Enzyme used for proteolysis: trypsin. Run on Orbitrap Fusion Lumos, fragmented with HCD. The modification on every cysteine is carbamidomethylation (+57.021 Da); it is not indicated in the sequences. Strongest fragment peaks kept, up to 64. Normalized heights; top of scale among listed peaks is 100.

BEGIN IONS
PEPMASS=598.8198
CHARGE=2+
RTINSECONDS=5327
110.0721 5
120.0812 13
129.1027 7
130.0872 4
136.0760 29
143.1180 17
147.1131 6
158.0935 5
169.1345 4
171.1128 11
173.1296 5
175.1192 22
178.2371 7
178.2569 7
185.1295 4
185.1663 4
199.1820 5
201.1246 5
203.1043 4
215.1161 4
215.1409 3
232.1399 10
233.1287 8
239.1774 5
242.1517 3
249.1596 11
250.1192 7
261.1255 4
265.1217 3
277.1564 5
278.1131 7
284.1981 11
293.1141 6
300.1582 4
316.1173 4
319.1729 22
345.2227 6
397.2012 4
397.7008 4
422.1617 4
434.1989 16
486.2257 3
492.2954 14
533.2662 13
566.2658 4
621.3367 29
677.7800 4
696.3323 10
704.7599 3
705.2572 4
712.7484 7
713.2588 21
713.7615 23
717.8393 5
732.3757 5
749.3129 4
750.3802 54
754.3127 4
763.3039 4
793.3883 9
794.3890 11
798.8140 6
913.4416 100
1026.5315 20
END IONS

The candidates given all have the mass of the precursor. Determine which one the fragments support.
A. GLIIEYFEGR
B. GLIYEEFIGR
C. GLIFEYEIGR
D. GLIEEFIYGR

Candidate B. b and y ions that find a matching peak: 6 for A, 10 for B, 8 for C and 6 for D.

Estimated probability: 0.99
Explained peaks: 913.4416 [y7], 750.3802 [y6], 136.0760 [imm(Y)], 621.3367 [y5], 175.1192 [y1], 1026.5315 [y8], 143.1180 [a2], 492.2954 [y4], 120.0812 [imm(F)], 171.1128 [b2], 284.1981 [b3], 249.1596 [internal IY-CO], 232.1399 [y2], 293.1141 [internal YE], 345.2227 [y3], 277.1564 [internal IY], 732.3757 [y6-H2O], 158.0935 [y1-NH3], 215.1161 [y2-NH3]